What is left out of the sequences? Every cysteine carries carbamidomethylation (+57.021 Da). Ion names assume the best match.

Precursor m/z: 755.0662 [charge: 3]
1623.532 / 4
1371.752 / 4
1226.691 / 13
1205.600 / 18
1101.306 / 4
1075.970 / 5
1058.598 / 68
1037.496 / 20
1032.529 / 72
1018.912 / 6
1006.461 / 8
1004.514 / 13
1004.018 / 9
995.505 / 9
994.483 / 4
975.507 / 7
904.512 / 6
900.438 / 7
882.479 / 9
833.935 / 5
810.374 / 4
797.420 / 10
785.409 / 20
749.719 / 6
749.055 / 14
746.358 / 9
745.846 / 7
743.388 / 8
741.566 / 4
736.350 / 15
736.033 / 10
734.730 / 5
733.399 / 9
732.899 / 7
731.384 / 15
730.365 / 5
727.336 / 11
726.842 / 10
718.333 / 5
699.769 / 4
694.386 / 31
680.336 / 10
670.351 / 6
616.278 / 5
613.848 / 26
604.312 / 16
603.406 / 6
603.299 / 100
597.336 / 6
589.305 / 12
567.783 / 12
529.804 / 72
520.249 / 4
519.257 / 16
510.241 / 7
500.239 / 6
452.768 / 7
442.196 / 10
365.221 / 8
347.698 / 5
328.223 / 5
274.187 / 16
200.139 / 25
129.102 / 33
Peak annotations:
| m/z | ion |
|---|---|
| 274.187 | y2 |
| 597.336 | y5 |
| 694.386 | y6 |
| 347.698 | y6++ |
| 452.768 | y8++ |
| 1058.598 | y10 |
| 529.804 | y10++ |
| 1226.691 | y12 |
| 613.848 | y12++ |
| 732.899 | y14++ |
| 797.420 | y15++ |
| 882.479 | y17++ |
| 975.507 | y19++ |
| 1004.018 | y20++ |
| 1032.529 | y21++ |
| 731.384 | y22+++ |
| 200.139 | b2 |
| 670.351 | b8 |
| 900.438 | b10 |
| 1037.496 | b11 |
| 519.257 | b11++ |
| 567.783 | b12++ |
| 1205.600 | b13 |
| 603.299 | b13++ |
| 680.336 | b15++ |
| 785.409 | b17++ |
| 833.935 | b18++ |
| 995.505 | b21++ |
| 749.055 | prec-H2O+++ |
| 365.221 | internal-PGPL |
| 733.399 | y14++ iso1 |
| 1004.514 | y20++ iso1 |
Candidates:
- AKGGGEAVETHPAPGPLPPPEVR, 99%
PTMs: none
Formula: C100H159N29O31
Precursor mass error: +0.5 ppm
Cleavages seen: 15 of 22
Order not shown by the fragments: G5-E6, A7-V8, P14-G15, P16-L17, P19-E21, V22-R23

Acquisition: Conditions of this sample: run type: standard. The fragments were produced by HCD. These are synthetic peptides, not a digest.